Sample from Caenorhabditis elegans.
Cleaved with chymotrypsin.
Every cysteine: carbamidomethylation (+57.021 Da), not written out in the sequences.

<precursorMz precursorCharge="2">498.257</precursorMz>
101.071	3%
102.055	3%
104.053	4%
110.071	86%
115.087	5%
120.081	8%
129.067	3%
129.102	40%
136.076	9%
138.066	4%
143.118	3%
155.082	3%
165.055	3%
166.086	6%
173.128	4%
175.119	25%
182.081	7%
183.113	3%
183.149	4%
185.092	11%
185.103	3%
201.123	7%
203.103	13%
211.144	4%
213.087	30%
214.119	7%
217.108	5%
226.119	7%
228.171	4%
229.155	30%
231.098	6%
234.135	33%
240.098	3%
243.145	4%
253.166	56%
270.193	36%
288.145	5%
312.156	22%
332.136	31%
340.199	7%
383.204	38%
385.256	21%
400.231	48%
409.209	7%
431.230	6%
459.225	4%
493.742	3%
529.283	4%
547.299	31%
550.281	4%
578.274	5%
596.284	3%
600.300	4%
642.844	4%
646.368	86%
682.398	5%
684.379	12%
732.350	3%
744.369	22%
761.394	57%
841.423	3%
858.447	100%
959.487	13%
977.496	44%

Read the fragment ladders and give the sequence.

The precursor sits at m/z 498.257 with charge 2+, so the neutral mass is 994.499 Da.

y series, C-terminal end first, starting from the mass of water plus a proton (19.018):
y1 175.119: +156.101 = R
y(n) 400.231: +225.112 = a gap, perhaps P + Q
y(n) 547.299: +147.068 = F
y(n) 646.368: +99.069 = V
y(n) 761.394: +115.026 = D
y(n) 858.447: +97.053 = P
Gap from the last y ion to MH+: 137.06 = H

The steps fix HPDVF(225.112 Da)R, where a mass stands for residues that they leave open.

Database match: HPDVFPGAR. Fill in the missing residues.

PGA weighs 225.111, for the gap of 225.112.
Its calculated mass is 994.498 Da, and the precursor gives 994.499.

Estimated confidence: 0.99
Annotated peaks: 101.071 is GA-CO internal, 110.071 is imm. H, 120.081 is imm. F, 129.067 is GA internal, 155.082 is PG internal, 175.119 is y1+, 185.092 is PD-CO internal, 213.087 is PD internal, 217.108 is b2-H2O+, 226.119 is PGA internal, 312.156 is PDV internal, 332.136 is b3-H2O+, 383.204 is y4-NH3+, 400.231 is y4+, 459.225 is PDVF internal, 547.299 is y5+, 578.274 is b5-H2O+, 596.284 is b5+, 646.368 is y6+, 732.350 is b7-H2O+, 744.369 is y7-NH3+, 761.394 is y7+, 841.423 is y8-NH3+, 858.447 is y8+